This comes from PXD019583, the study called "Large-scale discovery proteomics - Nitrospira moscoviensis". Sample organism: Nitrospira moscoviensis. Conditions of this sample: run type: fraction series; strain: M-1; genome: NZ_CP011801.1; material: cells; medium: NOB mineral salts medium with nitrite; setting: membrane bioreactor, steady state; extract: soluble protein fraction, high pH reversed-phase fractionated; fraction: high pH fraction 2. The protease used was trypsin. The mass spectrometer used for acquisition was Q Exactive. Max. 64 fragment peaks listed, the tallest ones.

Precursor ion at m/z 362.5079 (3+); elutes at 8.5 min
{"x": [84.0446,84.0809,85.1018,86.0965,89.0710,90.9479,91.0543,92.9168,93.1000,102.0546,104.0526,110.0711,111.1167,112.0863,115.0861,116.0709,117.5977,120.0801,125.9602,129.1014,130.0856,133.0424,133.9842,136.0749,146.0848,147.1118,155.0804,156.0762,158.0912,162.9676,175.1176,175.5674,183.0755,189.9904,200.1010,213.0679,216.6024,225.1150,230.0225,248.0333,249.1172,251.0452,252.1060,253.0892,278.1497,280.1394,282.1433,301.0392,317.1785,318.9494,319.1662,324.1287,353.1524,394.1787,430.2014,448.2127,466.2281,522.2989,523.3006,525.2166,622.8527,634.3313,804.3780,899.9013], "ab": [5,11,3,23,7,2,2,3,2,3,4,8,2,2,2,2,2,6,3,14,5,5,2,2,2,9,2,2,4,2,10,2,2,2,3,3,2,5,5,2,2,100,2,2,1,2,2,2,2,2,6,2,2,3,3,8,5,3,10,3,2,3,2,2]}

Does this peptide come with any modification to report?
Negative.

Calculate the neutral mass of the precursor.
The expression (m/z − 1.00728) × 3 evaluates to 1084.502 Da.

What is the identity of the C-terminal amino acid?
R, arginine.

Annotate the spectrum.
84.0446 imm E-H2O, 86.0965 imm L/I, 102.0546 imm E, 104.0526 imm M, 110.0711 imm H, 112.0863 imm R-NH3, 115.0861 a2, 158.0912 y1-NH3, 175.1176 y1, 280.1394 b3, 319.1662 y3, 394.1787 b4, 430.2014 y4-H2O, 448.2127 y4, 525.2166 b5

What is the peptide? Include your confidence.
AAHNMIEGSR (99%)

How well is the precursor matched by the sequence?
Theory gives m/z 362.5101; the error is then -6.0 ppm.

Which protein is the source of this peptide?
Phosphate transport regulator (NITMOv2_0712, A0A0K2G864), residues 18 to 27.

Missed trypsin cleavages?
Zero missed sites.

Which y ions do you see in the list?
y1, y3 and y4.